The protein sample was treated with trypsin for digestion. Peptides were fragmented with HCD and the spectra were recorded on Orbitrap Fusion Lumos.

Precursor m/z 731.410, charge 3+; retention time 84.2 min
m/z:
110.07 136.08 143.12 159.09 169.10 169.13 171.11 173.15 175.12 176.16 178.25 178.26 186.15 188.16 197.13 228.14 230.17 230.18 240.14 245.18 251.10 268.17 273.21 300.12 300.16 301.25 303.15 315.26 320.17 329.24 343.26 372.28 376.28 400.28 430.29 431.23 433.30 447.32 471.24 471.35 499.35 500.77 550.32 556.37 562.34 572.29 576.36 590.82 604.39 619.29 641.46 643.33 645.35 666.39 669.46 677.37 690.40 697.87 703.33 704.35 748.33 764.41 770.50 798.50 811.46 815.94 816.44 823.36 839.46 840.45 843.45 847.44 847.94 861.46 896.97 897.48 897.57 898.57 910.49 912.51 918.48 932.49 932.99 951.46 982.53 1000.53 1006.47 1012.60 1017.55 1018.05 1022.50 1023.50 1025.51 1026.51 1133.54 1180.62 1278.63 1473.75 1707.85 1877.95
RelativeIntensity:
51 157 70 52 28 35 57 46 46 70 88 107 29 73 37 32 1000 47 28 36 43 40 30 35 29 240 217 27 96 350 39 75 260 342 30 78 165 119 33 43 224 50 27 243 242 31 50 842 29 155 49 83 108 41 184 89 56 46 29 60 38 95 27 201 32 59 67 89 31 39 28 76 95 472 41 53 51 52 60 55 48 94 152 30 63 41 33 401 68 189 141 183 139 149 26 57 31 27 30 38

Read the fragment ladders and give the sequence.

The precursor sits at m/z 731.410 with charge 3+, so the neutral mass is 2191.208 Da.

Reading from the C-terminal end, the y series starts at water plus a proton (19.018):
y1 376.28: +357.26 = K(+229.16)
y2 433.30: +57.02 = G
y3 562.34: +129.04 = E
y4 677.37: +115.03 = D
y5 764.41: +87.04 = S
y6 861.46: +97.05 = P
y8 1180.62: +319.16 = maybe R + Y; order not shown
MH+ exceeds the last y ion by 1011.60, corresponding to a gap (residues unknown)

b ions in order from the N-terminus, measured from a proton (1.007):
b1 329.24: +328.23 = V with the terminal +229.16
b2 400.28: +71.04 = A
b3 499.35: +99.07 = V
b4 556.37: +57.02 = G
b5 669.46: +113.09 = L/I
b6 798.50: +129.04 = E
b7 897.57: +99.07 = V
b8 1012.60: +115.03 = D

What the steps support is [TMT6plex]-VAVGLEVD[319.16 Da]PSDEGK[TMT6plex]; they leave the rest open. L is written for L/I.

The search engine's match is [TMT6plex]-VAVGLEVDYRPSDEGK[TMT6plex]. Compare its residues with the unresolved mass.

- YR: calculated 319.164, observed 319.16
Total: 2191.189 Da calculated, 2191.208 Da from the precursor.

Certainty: near certain, 99%
Assigned peaks:
y1	376.28
y2	433.30
y3	562.34
y4	677.37
y5	764.41
y6	861.46
y6²⁺	431.23
y8	1180.62
y8²⁺	590.82
y10²⁺	697.87
y13²⁺	847.44
y14²⁺	896.97
y15²⁺	932.49
b1	329.24
b2	400.28
b3	499.35
b4	556.37
b5	669.46
b6	798.50
b7	897.57
b8	1012.60
b10²⁺	666.39
b13²⁺	815.94
y6-H2O	843.45
y7-NH3	1000.53
y7-NH3²⁺	500.77
y9-NH3	1278.63
a1	301.25
a2	372.28
a3	471.35
a5	641.46
a6	770.50
int(AV-CO)	143.12
int(AV)	171.11
int(AVG)	228.14
int(PSD)	300.12
int(GLE)	300.16
int(YR)	320.17
immonium Y	136.08
intact tag	230.17
b13²⁺ iso1	816.44
y13²⁺ iso1	847.94
y14²⁺ iso1	897.48
b7 iso1	898.57
y15²⁺ iso1	932.99